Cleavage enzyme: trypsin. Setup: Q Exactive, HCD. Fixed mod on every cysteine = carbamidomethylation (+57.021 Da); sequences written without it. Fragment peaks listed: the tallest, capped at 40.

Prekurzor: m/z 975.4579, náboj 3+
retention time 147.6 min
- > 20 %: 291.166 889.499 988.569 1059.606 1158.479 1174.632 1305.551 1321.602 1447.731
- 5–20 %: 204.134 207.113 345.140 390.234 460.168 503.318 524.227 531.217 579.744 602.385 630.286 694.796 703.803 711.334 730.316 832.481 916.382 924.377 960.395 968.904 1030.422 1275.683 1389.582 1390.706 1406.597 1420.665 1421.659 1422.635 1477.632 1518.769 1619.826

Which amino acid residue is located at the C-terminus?
Lysine (K)

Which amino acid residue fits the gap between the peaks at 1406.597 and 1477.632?
Spacing 71.035 -> alanine (A), residue mass 71.037.

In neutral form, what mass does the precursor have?
The m/z less the proton mass (1.00728), all multiplied by 3, is 2923.352 Da.

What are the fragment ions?
204.134 -> y2 +GK, 291.166 -> y3 +S, 390.234 -> y4 +V, 503.318 -> y5 +L, 602.385 -> y6 +V, 832.481 -> y8 +TE, 889.499 -> y9 +G, 988.569 -> y10 +V, 1059.606 -> y11 +A, 1174.632 -> y12 +D, 1275.683 -> y13 +T, 1390.706 -> y14 +D, 1447.731 -> y15 +G, 1518.769 -> y16 +A, 1619.826 -> y17 +T, 730.316 -> b6, 916.382 -> b8 +GE, 1030.422 -> b9 +N, 1158.479 -> b10 +Q, 579.744 -> b10++, 1305.551 -> b11 +F, 1406.597 -> b12 +T, 703.803 -> b12++, 1477.632 -> b13 +A, 968.904 -> b18++, 1389.582 -> b12-NH3, 694.796 -> b12-H2O++, 924.377 -> b17-H2O++, 960.395 -> b18-NH3++, 207.113 -> a2, 345.140 -> TAGD internal

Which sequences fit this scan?
SFEQTHGENQFTAGDTDAVGTEVLVSGK
Estimated confidence: secure
Also possible: none

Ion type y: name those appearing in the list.
y2, y3, y4, y5, y6, y8, y9, y10, y11, y12, y13, y14, y15, y16 and y17.